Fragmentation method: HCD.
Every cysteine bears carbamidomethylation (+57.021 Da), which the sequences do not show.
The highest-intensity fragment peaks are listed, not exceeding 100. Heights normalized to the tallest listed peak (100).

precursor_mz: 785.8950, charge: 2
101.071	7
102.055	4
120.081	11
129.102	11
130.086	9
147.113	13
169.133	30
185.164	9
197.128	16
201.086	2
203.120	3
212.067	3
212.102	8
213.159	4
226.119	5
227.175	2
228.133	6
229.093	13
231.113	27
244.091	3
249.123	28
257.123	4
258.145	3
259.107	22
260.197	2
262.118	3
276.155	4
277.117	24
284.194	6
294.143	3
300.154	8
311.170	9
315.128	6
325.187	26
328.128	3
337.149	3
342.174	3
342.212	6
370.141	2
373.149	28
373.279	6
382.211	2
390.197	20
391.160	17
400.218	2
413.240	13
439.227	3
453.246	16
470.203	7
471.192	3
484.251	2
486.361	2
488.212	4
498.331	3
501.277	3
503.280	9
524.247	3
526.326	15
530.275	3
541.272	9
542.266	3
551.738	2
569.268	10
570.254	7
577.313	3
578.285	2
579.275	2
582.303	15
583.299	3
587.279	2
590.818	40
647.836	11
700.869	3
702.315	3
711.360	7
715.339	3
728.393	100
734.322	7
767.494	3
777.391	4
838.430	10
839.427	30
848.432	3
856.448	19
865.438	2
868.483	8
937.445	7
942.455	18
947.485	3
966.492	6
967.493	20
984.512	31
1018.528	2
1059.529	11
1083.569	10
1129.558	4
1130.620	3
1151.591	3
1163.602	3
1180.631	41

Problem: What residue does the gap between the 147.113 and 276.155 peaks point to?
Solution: With a residue mass of 129.043, glutamate (E) matches the gap of 129.042.

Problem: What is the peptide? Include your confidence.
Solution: EFNPVQQPQLNEK
Certainty: very strong, 99%
Runners-up: none in contention

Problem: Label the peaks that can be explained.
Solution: 728.393: y6, 1180.631: y10, 590.818: y10++, 984.512: y8, 839.427: y7-NH3, 169.133: int PV-CO, 373.149: b3-H2O, 249.123: a2, 325.187: int PVQ, 277.117: b2, 259.107: b2-H2O, 967.493: y8-NH3, 390.197: y3, 856.448: y7, 391.160: b3, 453.246: int PVQQ, 197.128: int PV, 582.303: y10-NH3++, 147.113: y1, 129.102: y1-H2O, 120.081: immonium F, 647.836: y11++, 569.268: b5-H2O, 1083.569: y9, 838.430: y7-H2O, 503.280: y4, 311.170: int NPV, 130.086: y1-NH3, 212.102: int NP, 470.203: b4-H2O, 570.254: b5-NH3, 101.071: immonium Q, 711.360: y6-NH3, 966.492: y8-H2O, 228.133: int VQ, 226.119: int QP, 276.155: y2, 777.391: precursor-NH3++, 102.055: a1, 488.212: b4, 257.123: int QQ, 262.118: int FN, 244.091: int NE, 258.145: y2-H2O, 471.192: b4-NH3, 439.227: int NPVQ, 715.339: b6, 587.279: b5, 484.251: y8-NH3++

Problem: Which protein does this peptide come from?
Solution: WW domain-binding protein 11 (WBP11, Q9Y2W2), residues 64 to 76.

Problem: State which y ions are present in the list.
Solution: y1, y2, y3, y4, y6, y7, y8, y9, y10 and y11.

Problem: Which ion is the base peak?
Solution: m/z 728.393 is assigned as y6, that is, the last 6 residues (PQLNEK), charge 1+.

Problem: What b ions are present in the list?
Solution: b2, b3, b4, b5 and b6.